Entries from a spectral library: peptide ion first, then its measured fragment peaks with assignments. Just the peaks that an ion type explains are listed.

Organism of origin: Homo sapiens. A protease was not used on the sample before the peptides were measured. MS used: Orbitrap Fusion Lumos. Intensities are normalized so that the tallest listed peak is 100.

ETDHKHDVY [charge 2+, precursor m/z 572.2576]
110.072 (8) [immonium H]
182.082 (9) [y1]
281.151 (7) [y2]
533.237 (7) [y4]
593.270 (6) [b5-18]
611.281 (6) [b5]
661.333 (7) [y5]
730.330 (10) [b6-18]
798.393 (18) [y6]
845.357 (58) [b7-18]
863.367 (44) [b7]
913.419 (16) [y7]
934.442 (30) [a8]
944.425 (98) [b8-18]
962.436 (61) [b8]
1014.468 (14) [y8]
1143.511 (100) [precursor]
Certainty: 99%